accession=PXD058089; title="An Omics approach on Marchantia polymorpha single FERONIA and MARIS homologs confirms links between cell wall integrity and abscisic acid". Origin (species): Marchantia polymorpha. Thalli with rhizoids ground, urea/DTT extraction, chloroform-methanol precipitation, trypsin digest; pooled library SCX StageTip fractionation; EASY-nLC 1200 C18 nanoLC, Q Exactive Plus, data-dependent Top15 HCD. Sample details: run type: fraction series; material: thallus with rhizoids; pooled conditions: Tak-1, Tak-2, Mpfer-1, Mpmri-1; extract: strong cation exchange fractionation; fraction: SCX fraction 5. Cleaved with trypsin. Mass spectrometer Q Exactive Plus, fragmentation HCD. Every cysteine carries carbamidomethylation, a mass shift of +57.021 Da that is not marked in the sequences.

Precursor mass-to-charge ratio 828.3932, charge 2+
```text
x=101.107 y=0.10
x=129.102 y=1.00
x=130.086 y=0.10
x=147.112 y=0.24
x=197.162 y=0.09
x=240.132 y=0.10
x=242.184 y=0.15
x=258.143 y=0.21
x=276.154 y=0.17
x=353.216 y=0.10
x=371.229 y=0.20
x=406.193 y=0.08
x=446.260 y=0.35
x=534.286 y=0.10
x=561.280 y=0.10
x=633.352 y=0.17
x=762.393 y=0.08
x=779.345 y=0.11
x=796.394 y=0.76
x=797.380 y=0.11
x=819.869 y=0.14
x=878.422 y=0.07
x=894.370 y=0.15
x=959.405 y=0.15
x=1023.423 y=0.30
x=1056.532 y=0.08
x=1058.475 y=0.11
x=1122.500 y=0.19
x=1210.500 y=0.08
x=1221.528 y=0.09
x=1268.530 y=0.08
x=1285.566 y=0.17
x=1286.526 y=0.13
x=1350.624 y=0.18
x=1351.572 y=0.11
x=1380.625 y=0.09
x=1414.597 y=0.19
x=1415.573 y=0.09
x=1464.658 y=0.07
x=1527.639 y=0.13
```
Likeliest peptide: KLEYVEDM(+15.99)ADGIEK
Conf.: 0.99
Calculated mass: 1654.7760 Da | Cleavages seen: 10 of 13
Annotated peaks: 147.112 y1, 276.154 y2, 446.260 y4, 561.280 y5, 779.345 y7, 894.370 y8, 1023.423 y9, 1122.500 y10, 1285.566 y11, 1414.597 y12, 242.184 b2, 371.229 b3, 534.286 b4, 633.352 b5, 762.393 b6, 1210.500 b10, 1380.625 b12, 129.102 y1-H2O, 130.086 y1-NH3, 258.143 y2-H2O, 1268.530 y11-NH3, 353.216 b3-H2O, 101.107 a1, 796.394 p-CH4SO++, 819.869 p-NH3++, 406.193 int LEY